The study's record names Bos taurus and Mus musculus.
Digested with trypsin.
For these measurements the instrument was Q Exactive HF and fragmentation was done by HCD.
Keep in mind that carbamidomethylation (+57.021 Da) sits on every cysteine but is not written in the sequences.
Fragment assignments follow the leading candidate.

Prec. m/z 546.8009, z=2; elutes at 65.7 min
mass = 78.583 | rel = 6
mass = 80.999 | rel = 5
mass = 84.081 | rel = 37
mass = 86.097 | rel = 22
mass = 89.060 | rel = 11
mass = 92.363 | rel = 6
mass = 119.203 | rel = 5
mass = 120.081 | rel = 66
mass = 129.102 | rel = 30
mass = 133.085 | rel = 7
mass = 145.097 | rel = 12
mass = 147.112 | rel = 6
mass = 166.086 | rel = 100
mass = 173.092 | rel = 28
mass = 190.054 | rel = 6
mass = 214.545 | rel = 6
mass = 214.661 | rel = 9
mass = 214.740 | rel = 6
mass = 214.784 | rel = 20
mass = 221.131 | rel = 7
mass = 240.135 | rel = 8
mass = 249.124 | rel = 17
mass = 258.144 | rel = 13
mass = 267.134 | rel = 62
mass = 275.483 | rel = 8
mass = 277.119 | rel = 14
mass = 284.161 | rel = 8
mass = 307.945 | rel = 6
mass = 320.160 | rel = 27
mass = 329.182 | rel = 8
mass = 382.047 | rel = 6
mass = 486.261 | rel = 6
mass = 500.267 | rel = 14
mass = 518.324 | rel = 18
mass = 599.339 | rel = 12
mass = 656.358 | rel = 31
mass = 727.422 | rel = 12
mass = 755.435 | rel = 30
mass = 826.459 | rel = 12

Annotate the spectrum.
y1+ (166.09) | y2+ (267.13) | b2+ (258.14) | b4+ (500.27) | b5+ (599.34) | b6+ (656.36) | b7+ (755.44) | b8+ (826.46) | y2-H2O+ (249.12) | y3-H2O+ (320.16) | b2-H2O+ (240.14) | internal AT-CO (145.10) | internal AT (173.09) | internal GVAT (329.18) | imm K-NH3 (84.08) | imm L/I (86.10) | imm F (120.08)

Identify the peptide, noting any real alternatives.
KEEIVGVATF (near certain, 99%)

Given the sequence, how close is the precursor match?
m/z calculated: 546.8004. Resulting error: +0.9 ppm.